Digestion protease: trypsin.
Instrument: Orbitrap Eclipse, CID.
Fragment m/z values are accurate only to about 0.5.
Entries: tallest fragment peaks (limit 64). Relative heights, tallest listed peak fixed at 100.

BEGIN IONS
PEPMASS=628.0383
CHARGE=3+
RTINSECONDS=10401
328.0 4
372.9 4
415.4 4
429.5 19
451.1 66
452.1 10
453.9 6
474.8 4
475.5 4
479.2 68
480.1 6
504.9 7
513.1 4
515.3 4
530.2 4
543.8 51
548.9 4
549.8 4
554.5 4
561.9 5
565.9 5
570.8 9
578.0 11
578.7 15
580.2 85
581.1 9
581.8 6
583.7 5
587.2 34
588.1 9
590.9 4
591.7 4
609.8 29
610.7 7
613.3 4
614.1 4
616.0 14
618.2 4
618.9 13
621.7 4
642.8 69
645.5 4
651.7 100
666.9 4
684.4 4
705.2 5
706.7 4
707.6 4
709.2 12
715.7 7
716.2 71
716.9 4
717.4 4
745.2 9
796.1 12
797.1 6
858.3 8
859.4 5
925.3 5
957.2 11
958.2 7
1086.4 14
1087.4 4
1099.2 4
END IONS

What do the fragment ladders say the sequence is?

Precursor m/z = 628.0383, charge = 3+, neutral mass = 1881.093 Da.

Reading from the C-terminal end, the y series starts at water plus a proton (19.018):
y1 451.1: +432.1 = K(+304.21)
y2 580.2: +129.1 = E
y3 709.2: +129.0 = E
y4 796.1: +86.9 = S
y5 925.3: +129.2 = E
Subtract the last y ion from the whole peptide (MH+): 956.8 = residues not identified by this step

b series (read from the N-terminus; start 1.007, a proton):
b? 616.0: +615.0 = residues not identified by this step
b? 745.2: +129.2 = E
b? 858.3: +113.1 = L/I
b? 1086.4: +228.1 = a gap that fits D + L/I, or E + V, or M + P, or N + N (order open)

Given the precursor mass, the b ion at 858.3 and the y ion at 925.3 break bonds that are 99.5 apart: V

That gives <615.0>ELVESEEK[+304.2071]; these steps do not settle the rest. L = Leu or Ile.

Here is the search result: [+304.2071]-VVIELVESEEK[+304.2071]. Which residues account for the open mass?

- [+304.2071]-VVI: calculated 615.428, observed 615.0
Whole peptide: calculated 1881.096 Da, measured 1881.093.

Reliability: 99%
Fragment ions: 429.5 -> b5^2 | 451.1 -> y1 | 452.1 -> y1 isotope | 479.2 -> b6^2 | 543.8 -> b7^2 | 578.0 -> b8-H2O^2 | 580.2 -> y2 | 581.1 -> y2 isotope | 587.2 -> b8^2 | 616.0 -> b3 | 642.8 -> b9-H2O^2 | 651.7 -> b9^2 | 709.2 -> y3 | 716.2 -> b10^2 | 745.2 -> b4 | 796.1 -> y4 | 797.1 -> y4 isotope | 858.3 -> b5 | 859.4 -> b5 isotope | 925.3 -> y5 | 1086.4 -> b7 | 1087.4 -> b7 isotope